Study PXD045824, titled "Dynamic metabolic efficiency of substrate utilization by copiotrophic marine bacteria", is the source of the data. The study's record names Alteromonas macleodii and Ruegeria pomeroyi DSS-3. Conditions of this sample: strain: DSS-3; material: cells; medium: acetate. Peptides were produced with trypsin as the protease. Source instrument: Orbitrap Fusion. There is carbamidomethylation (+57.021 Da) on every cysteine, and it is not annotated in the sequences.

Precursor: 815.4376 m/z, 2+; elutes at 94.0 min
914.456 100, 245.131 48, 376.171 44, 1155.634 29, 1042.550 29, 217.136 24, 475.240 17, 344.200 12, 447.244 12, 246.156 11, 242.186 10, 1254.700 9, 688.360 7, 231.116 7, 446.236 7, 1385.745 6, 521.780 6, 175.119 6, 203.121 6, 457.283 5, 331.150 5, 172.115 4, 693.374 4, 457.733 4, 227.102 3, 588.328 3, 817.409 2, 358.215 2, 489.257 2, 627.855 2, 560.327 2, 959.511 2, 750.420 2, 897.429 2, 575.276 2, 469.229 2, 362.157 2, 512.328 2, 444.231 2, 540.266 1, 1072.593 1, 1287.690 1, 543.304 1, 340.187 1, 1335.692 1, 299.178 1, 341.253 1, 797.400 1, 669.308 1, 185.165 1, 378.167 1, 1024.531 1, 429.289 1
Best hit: MLMVLKPELEAEAR 0.99
Modified residues: none
Chemical formula: C71H124N18O21S2
Error: -1.4 ppm
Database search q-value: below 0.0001
Protein: Phosphoribosylformylglycinamidine synthase subunit PurL (purL, Q5LS98)
Organism: Ruegeria pomeroyi
Measured neutral mass: 1628.861 Da
Residues whose order the peaks leave open: M1-L2, A11-E12
Fragment ions: y1 (175.119), y2 (246.156), y4 (446.236), y5 (575.276), y6 (688.360), y7 (817.409), y8 (914.456), y8(2+) (457.733), y9 (1042.550), y9(2+) (521.780), y10 (1155.634), y11 (1254.700), y11(2+) (627.855), y12 (1385.745), y12(2+) (693.374), b2 (245.131), b3 (376.171), b4 (475.240), b5 (588.328), y8-NH3 (897.429), y9-H2O (1024.531), a2 (217.136), a4 (447.244), a5 (560.327), internal MV-CO (203.121), internal PE (227.102), internal MV (231.116), internal LK (242.186), internal PEL (340.187), internal VLK (341.253), internal LMV (344.200), internal LMVL (457.283), internal PELE (469.229), internal PELEA (540.266), internal PELEAE (669.308)